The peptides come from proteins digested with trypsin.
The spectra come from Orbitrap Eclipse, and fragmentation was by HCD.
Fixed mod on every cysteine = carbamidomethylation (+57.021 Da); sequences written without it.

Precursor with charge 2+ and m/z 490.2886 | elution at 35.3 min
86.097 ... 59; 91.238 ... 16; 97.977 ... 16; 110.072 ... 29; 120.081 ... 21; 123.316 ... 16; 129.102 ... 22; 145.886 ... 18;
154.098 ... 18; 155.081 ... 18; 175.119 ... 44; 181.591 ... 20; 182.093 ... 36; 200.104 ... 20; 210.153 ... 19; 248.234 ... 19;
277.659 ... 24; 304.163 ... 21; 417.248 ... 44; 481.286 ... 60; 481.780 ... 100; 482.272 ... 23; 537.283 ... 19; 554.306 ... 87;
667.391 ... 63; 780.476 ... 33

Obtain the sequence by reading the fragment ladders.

For the precursor at m/z 490.2886 in charge state 2+, the neutral mass is 978.563 Da.

y ions in order from the C-terminus, measured from water plus a proton (19.018):
y1 175.119: +156.101 = R
y2 304.163: +129.044 = E
y3 417.248: +113.085 = L/I
y4 554.306: +137.058 = H
y5 667.391: +113.085 = L/I
y6 780.476: +113.085 = L/I
What remains between the final y ion and the whole peptide (MH+)? 199.09 = a gap, perhaps A + Q

Putting the steps together: <199.09>LLHLER. This is not a full sequence. Any L could be I.

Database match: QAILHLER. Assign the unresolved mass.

199.09 Da is QA, whose residues add up to 199.096.
The whole peptide comes to 978.561 Da, against 978.563 measured.

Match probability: 99%
Peak labels:
86.097  imm. L/I
110.072  imm. H
175.119  y1
182.093  b2-18
200.104  b2
277.659  y4^2+
304.163  y2
417.248  y3
481.286  p-18^2+
481.780  p-17^2+
537.283  y4-17
554.306  y4
667.391  y5
780.476  y6